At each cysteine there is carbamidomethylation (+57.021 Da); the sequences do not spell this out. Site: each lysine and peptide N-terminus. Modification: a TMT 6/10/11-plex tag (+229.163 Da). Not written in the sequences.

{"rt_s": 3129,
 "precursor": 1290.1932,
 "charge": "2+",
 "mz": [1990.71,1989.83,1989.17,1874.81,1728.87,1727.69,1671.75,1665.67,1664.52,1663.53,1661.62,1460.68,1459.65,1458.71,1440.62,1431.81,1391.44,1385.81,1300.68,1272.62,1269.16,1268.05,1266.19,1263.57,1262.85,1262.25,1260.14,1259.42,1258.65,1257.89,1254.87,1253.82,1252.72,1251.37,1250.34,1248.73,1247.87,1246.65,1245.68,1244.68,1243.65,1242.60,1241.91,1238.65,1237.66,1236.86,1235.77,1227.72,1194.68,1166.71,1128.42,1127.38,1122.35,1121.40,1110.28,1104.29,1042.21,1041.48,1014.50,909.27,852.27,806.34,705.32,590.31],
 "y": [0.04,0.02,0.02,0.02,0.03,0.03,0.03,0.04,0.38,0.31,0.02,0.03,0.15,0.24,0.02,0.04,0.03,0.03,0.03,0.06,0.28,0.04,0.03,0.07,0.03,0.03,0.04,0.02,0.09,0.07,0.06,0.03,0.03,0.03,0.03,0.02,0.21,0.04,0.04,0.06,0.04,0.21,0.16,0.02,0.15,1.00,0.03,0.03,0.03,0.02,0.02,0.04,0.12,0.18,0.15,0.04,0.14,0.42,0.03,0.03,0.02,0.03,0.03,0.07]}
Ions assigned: 590.31 y3 | 806.34 y5 | 1300.68 y10 | 1458.71 y12 | 852.27 b4 | 909.27 b5 | 1121.40 b7 | 1989.83 b16 | 1014.50 y7-H2O | 1440.62 y12-H2O | 1110.28 y18-H2O++ | 1122.35 b7 iso1 | 1459.65 y12 iso1
Leading candidate: IW[Oxidation]CFGPDGTGPNILTDITK
Reliability: 0.35

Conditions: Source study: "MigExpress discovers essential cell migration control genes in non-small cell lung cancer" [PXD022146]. Sample: Homo sapiens. The digestion used trypsin. Acquisition details: instrument Orbitrap Fusion Lumos, fragmentation CID. Low-resolution MS/MS; allow 0.5 m/z on fragment masses.